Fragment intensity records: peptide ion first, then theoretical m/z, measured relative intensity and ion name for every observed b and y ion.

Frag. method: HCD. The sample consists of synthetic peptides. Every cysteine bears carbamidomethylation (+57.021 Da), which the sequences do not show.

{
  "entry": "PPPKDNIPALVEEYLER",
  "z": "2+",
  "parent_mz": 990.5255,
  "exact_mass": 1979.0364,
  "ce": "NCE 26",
  "mz": [1785.938, 1560.790, 1445.763, 1331.721, 1218.636, 1043.588, 941.999, 937.463, 930.504, 893.473, 838.394, 762.414, 709.352, 649.330, 580.309, 535.287, 420.261, 195.113, 175.119],
  "height": [49, 46, 124, 18, 302, 14, 999, 21, 11, 585, 42, 228, 33, 13, 20, 198, 76, 62, 59],
  "label": ["y15", "y13", "y12", "y11", "y10", "b10", "y16++", "y7", "b9", "y15++", "y6", "b7", "y5", "b6", "y4", "b5", "b4", "b2", "y1"]
}

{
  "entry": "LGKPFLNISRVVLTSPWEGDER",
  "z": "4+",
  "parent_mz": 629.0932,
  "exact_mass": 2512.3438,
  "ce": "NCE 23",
  "mz": [955.057, 888.385, 862.017, 815.913, 813.490, 791.332, 780.418, 769.974, 719.451, 680.054, 662.909, 637.040, 605.253, 544.278, 513.652, 488.212, 479.970, 476.210, 444.696, 442.275, 442.274, 419.188, 304.162, 299.208, 175.119, 171.113],
  "height": [167, 160, 37, 25, 649, 167, 40, 283, 155, 64, 140, 27, 390, 26, 34, 131, 50, 409, 999, 23, 23, 24, 103, 20, 39, 29],
  "label": ["b17++", "y7", "b16++", "y14++", "b15++", "y6", "b21+++", "b14++", "b13++", "b18+++", "b12++", "b17+++", "y5", "y14+++", "b14+++", "y8++", "b13+++", "y4", "y7++", "b12+++", "b8++", "y3", "y2", "b3", "y1", "b2"]
}

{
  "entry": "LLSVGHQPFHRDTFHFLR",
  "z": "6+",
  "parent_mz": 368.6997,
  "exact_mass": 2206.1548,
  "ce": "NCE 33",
  "mz": [935.473, 820.446, 800.910, 736.881, 719.399, 688.355, 614.820, 598.969, 579.962, 572.330, 546.291, 491.590, 435.271, 410.727, 410.216, 360.203, 288.203, 286.669, 227.175, 218.139, 175.119],
  "height": [63, 141, 198, 914, 67, 344, 234, 86, 41, 351, 115, 194, 999, 48, 120, 65, 456, 424, 86, 76, 647],
  "label": ["y7", "y6", "y12++", "y11++", "y5", "y10++", "y9++", "y14+++", "y13+++", "y4", "y8++", "y11+++", "y3", "y6++", "y9+++", "y5++", "y2", "y4++", "b2", "y3++", "y1"]
}

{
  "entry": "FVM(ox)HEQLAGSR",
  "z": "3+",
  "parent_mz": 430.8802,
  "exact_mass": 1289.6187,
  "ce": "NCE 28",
  "mz": [901.424, 897.454, 788.340, 760.395, 660.281, 631.352, 572.282, 531.238, 522.748, 503.294, 451.215, 449.230, 394.673, 394.180, 390.210, 330.644, 319.172, 262.151, 252.150, 247.144, 195.608, 175.119],
  "height": [28, 131, 265, 303, 82, 201, 362, 47, 785, 406, 23, 359, 170, 37, 999, 24, 574, 43, 16, 122, 31, 92],
  "label": ["b7", "y8", "b6", "y7", "b5", "y6", "y10++", "b4", "y9++", "y5", "b7++", "y8++", "b6++", "b3", "y4", "b5++", "y3", "y2", "y5++", "b2", "y4++", "y1"]
}

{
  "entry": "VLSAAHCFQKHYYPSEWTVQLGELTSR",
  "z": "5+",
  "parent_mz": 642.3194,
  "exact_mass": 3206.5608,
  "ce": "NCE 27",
  "mz": [1605.763, 1217.076, 1153.047, 1103.512, 1052.989, 1002.558, 959.949, 903.489, 895.428, 823.745, 803.385, 775.431, 774.722, 769.034, 753.383, 736.011, 721.854, 702.328, 662.347, 645.346, 640.302, 605.325, 597.287, 579.325, 501.783, 476.283, 452.248, 442.266, 388.219, 363.199, 303.166, 300.192, 262.151, 238.645, 213.160, 175.119],
  "height": [13, 17, 35, 74, 67, 23, 172, 255, 23, 31, 96, 413, 19, 20, 13, 127, 20, 60, 999, 22, 56, 191, 12, 14, 11, 289, 67, 19, 57, 257, 9, 12, 91, 23, 196, 46],
  "label": ["b13", "b20++", "b19++", "b18++", "b17++", "y9", "b16++", "y8", "b15++", "y20+++", "b13++", "y7", "y19+++", "b19+++", "y13++", "b18+++", "b12++", "b17+++", "y6", "y11++", "b16+++", "y5", "b15+++", "b6", "y9++", "y4", "y8++", "b5", "y7++", "y3", "y5++", "b3", "y2", "y4++", "b2", "y1"]
}

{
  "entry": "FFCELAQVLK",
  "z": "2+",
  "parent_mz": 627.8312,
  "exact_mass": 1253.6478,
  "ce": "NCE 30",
  "mz": [1107.587, 960.518, 800.488, 671.445, 558.361, 554.297, 487.324, 480.763, 455.175, 359.265, 295.144, 260.197, 147.113],
  "height": [81, 999, 386, 317, 297, 127, 88, 163, 130, 84, 252, 213, 502],
  "label": ["y9", "y8", "y7", "y6", "y5", "y9++", "y4", "y8++", "b3", "y3", "b2", "y2", "y1"]
}

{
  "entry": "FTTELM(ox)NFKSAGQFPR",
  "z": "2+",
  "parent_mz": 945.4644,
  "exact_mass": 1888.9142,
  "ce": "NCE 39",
  "mz": [1151.596, 1037.553, 890.484, 762.389, 675.357, 604.320, 479.214, 419.240, 272.172, 249.123, 175.119],
  "height": [488, 538, 640, 999, 463, 350, 146, 132, 446, 246, 475],
  "label": ["y10", "y9", "y8", "y7", "y6", "y5", "b4", "y3", "y2", "b2", "y1"]
}

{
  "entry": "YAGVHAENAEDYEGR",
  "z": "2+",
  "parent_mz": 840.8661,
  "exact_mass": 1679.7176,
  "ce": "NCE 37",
  "mz": [1446.624, 1290.535, 1157.486, 1153.476, 1082.438, 1042.459, 953.396, 842.379, 839.353, 768.316, 645.771, 639.273, 599.294, 528.257, 524.246, 361.183, 292.129, 235.108, 232.140, 175.119],
  "height": [43, 351, 30, 999, 554, 25, 375, 52, 180, 132, 211, 214, 72, 155, 792, 69, 575, 420, 440, 144],
  "label": ["y13", "y11", "b11", "y10", "y9", "b10", "y8", "b8", "y7", "y6", "y11++", "y5", "b6", "b5", "y4", "y3", "b3", "b2", "y2", "y1"]
}

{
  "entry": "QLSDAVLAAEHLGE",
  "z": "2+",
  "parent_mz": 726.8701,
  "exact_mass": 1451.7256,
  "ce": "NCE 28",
  "mz": [1211.590, 1124.558, 1009.531, 938.494, 839.426, 655.305, 653.344, 614.314, 584.267, 562.783, 515.246, 455.225, 329.182, 242.150, 148.060],
  "height": [158, 999, 52, 110, 240, 113, 68, 33, 40, 329, 26, 66, 620, 153, 150],
  "label": ["y12", "y11", "y10", "y9", "y8", "y6", "b13++", "b6", "y5", "y11++", "b5", "y4", "b3", "b2", "y1"]
}

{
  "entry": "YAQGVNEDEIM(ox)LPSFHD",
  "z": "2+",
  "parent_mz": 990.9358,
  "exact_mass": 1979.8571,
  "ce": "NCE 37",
  "mz": [1462.615, 1348.573, 1266.531, 1219.530, 1104.503, 975.460, 862.376, 762.342, 715.341, 602.257, 519.256, 505.204, 420.188, 418.172, 363.166, 271.104, 235.108],
  "height": [18, 12, 14, 25, 20, 45, 85, 16, 169, 999, 18, 140, 109, 190, 77, 611, 153],
  "label": ["y12", "y11", "b11", "y10", "y9", "y8", "y7", "b7", "y6", "y5", "b5", "y4", "b4", "y3", "b3", "y2", "b2"]
}

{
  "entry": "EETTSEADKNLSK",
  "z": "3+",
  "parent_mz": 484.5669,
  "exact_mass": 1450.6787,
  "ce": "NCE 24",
  "mz": [775.431, 661.825, 597.304, 546.780, 496.256, 452.740, 388.219, 259.092, 234.145, 147.113],
  "height": [29, 65, 999, 772, 818, 95, 94, 52, 64, 83],
  "label": ["y7", "y12++", "y11++", "y10++", "y9++", "y8++", "y7++", "b2", "y2", "y1"]
}

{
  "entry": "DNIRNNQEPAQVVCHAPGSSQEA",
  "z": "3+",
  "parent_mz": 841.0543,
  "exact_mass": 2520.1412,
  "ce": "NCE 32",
  "mz": [1478.735, 1280.598, 1152.539, 1152.033, 1142.490, 1088.003, 1044.487, 1043.421, 1000.971, 984.449, 923.934, 888.416, 855.407, 746.332, 727.348, 690.337, 675.294, 640.803, 613.305, 576.773, 541.255, 499.262, 492.728, 428.207, 364.178, 347.156, 343.161, 230.077, 219.098],
  "height": [38, 96, 236, 58, 75, 96, 65, 54, 69, 999, 356, 155, 260, 77, 137, 200, 383, 160, 41, 79, 56, 76, 133, 112, 33, 41, 29, 129, 62],
  "label": ["b13", "b11", "b10", "b21++", "y11", "b20++", "b19++", "y10", "b18++", "b8", "b16++", "b15++", "b7", "y8", "b6", "b12++", "y7", "b11++", "b5", "b10++", "b9++", "b4", "b8++", "b7++", "b6++", "y3", "b3", "b2", "y2"]
}